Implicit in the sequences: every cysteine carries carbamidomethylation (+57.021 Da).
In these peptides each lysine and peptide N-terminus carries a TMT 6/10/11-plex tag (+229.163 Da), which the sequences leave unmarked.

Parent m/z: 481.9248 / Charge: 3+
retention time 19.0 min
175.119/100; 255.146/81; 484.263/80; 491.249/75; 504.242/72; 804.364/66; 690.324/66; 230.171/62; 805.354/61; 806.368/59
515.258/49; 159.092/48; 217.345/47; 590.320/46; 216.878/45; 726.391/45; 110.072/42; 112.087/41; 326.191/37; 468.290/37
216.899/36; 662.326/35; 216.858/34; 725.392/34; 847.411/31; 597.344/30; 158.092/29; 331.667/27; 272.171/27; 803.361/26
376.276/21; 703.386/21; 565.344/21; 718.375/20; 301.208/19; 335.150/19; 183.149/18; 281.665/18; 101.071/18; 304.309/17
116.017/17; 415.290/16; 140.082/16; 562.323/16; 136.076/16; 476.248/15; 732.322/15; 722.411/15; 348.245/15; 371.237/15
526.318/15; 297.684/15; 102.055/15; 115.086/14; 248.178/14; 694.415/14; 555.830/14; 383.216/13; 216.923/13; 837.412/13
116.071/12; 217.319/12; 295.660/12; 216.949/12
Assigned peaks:
101.071 → imm(Q)
102.055 → imm(E)
110.072 → imm(H)
112.087 → imm(R-NH3)
158.092 → y1-NH3
175.119 → y1
230.171 → cleaved tag
383.216 → y3
476.248 → p-NH3+++
484.263 → y4
491.249 → b2
562.323 → a3
590.320 → b3
597.344 → y5
718.375 → b4
726.391 → y6
837.412 → y7-NH3
847.411 → b5
Sequences that fit:
1. TCVQEITAHR, probability 0.99
Modifications: only the fixed ones
Mass error: +1.6 ppm
Matched intensity: 35%
Backbone bonds with an ion: 7 of 9
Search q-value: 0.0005
Order taken from the database: T1-C2, A8-H9

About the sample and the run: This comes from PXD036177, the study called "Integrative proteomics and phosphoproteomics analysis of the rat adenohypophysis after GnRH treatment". The material is from Rattus norvegicus. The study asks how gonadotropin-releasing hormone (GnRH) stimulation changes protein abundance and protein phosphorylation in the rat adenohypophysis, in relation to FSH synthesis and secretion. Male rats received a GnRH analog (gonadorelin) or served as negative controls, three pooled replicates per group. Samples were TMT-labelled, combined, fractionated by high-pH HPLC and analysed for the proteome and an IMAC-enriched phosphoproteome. Recorded for this sample: material: adenohypophysis; multiplexed conditions: negative control and GnRH (gonadorelin) treated. Cleaved with trypsin. Fragmentation: HCD; instrument: Q Exactive HF.